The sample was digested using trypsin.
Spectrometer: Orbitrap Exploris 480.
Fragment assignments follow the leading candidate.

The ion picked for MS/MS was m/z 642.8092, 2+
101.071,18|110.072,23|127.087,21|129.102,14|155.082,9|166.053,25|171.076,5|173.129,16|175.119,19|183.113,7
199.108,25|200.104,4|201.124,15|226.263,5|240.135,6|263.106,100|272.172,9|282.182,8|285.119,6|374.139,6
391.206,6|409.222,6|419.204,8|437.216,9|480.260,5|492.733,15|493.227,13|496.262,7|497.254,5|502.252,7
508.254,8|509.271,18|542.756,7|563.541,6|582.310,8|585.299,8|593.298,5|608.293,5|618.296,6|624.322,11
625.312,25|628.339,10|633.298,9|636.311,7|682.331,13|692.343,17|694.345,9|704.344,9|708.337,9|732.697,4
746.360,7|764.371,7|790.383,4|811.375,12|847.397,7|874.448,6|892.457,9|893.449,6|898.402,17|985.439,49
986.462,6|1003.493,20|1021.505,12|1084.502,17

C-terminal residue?
R = arginine.

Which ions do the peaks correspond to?
175.119	y1 +R
272.172	y2 +P
496.262	y4 +SH
625.312	y5 +E
682.331	y6 +G
811.375	y7 +E
898.402	y8 +S
985.439	y9 +S
493.227	y9++
1084.502	y10 +V
542.756	y10++
201.124	b2 +VT
183.113	b2-H2O
282.182	b3-H2O
585.299	b6-H2O
173.129	a2
110.072	imm(H)

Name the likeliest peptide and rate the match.
VTVSSEGESHPR
Confidence: 99%

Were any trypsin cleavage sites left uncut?
Zero missed sites.

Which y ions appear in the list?
y1, y2, y4, y5, y6, y7, y8, y9 and y10.